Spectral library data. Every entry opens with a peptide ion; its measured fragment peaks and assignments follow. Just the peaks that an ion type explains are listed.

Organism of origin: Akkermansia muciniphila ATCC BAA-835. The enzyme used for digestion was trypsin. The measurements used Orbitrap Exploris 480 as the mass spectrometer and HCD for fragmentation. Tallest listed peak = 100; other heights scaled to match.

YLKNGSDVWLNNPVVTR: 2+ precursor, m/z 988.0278
136.076 16 Y immonium
175.119 18 y1
242.186 10 internal LK
249.160 32 a2
276.167 25 y2
277.154 13 b2
375.235 18 y3
405.252 9 b3
519.292 32 b4
571.356 53 y5
576.315 8 b5
685.401 28 y6
778.373 21 b7
799.443 54 y7
841.440 18 b15-H2O^2
849.951 79 y15^2
850.451 100 b15^2
860.418 8 b8-NH3
877.443 22 b8
906.497 13 y16^2
906.992 18 y16^2 13C
912.523 68 y8
979.023 13 precursor-H2O^2
979.512 60 precursor-NH3^2
1063.521 11 b9
1098.607 94 y9
1197.676 41 y10
1312.703 26 y11
1399.735 18 y12
1404.689 8 b12
1456.760 48 y13
1553.784 8 y14-NH3
1570.797 59 y14
1699.895 9 b15
How sure: 99%